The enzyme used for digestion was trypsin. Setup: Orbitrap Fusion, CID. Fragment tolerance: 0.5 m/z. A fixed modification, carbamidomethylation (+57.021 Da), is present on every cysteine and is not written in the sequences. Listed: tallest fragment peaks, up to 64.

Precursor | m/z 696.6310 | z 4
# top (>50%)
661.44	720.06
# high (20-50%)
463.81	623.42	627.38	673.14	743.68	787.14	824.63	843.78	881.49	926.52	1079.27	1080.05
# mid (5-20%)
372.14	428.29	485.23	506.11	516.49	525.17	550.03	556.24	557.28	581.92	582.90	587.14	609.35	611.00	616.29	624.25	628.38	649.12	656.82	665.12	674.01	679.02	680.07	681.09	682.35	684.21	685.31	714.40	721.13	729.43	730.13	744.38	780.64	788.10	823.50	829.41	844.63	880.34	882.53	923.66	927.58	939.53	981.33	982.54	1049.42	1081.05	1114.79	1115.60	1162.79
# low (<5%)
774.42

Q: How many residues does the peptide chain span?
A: Residues: 25.

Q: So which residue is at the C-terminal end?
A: Lysine (K).

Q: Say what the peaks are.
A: 428.29: b5, 550.03: y9(2+), 556.24: b6, 609.35: b7-18, 623.42: y10(2+), 627.38: b7, 628.38: b7 13C, 673.14: y11(2+), 720.06: y18(3+) or b14(2+), 729.43: y12(2+), 743.68: y19(3+), 744.38: y6, 787.14: y13(2+), 823.50: b9, 824.63: y21(3+), 843.78: b16(2+) or y22(3+), 880.34: y14(2+), 881.49: y23(3+), 923.66: y15(2+), 981.33: y16(2+), 1079.27: y18(2+), 1114.79: y19(2+)

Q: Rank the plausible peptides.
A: AALGDQAPVDSWDLVFKPENIEKLK
Assignment confidence: 99%

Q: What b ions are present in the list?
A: b5, b6, b7 and b9.